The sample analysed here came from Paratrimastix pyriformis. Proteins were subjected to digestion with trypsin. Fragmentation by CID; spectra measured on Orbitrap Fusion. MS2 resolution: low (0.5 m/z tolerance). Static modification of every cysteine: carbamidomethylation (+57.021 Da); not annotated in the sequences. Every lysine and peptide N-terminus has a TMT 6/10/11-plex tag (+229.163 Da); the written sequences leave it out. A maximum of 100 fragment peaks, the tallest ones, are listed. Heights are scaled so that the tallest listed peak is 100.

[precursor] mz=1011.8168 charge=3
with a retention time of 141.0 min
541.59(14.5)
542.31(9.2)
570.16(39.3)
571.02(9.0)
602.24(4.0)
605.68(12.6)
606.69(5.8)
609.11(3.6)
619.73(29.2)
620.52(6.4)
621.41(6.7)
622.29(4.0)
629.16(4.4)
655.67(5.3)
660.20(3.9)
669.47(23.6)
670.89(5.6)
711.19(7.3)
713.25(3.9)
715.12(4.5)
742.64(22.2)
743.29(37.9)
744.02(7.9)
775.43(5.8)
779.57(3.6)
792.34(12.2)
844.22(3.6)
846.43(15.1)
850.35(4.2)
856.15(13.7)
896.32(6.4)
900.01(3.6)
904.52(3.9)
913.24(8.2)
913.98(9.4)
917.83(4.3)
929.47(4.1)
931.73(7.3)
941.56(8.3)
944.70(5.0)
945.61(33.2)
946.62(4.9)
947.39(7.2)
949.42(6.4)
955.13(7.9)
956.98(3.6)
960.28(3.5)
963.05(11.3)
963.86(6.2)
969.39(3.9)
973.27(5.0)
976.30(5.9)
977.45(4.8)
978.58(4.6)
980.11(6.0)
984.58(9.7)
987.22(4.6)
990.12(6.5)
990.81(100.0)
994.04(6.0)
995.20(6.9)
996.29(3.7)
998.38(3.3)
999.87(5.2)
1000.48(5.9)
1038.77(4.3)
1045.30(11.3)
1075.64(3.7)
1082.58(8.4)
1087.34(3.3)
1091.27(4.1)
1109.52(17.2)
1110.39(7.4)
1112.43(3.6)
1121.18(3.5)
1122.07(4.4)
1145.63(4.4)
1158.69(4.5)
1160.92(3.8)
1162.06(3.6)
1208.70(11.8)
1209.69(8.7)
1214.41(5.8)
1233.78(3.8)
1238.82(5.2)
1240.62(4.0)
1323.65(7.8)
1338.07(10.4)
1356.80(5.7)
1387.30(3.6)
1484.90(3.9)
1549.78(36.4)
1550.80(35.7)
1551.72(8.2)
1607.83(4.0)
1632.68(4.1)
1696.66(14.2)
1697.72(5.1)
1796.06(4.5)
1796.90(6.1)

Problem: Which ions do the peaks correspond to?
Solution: y4 = 542.31, b8++ = 570.16, b3 = 602.24, b9++ = 619.73, b10++ = 669.47, b11++ = 743.29, y6 = 792.34, b5 = 846.43, b13++ = 856.15, b14++ = 913.24, b6 = 945.61, b6 iso1 = 946.62, b15++ = 963.05, y18++ = 1045.30, b7 = 1082.58, y9 = 1109.52, y9 iso1 = 1110.39, y10 = 1208.70, y10 iso1 = 1209.69, b9 = 1238.82, y11 = 1323.65, b22++ = 1356.80, b11 = 1484.90, y13 = 1549.78, y13 iso1 = 1550.80, y14 = 1696.66, y14 iso1 = 1697.72

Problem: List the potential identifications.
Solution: GWELMVHGVVM[+15.9949]PEDVTSEYSGYFR
Match probability: 0.99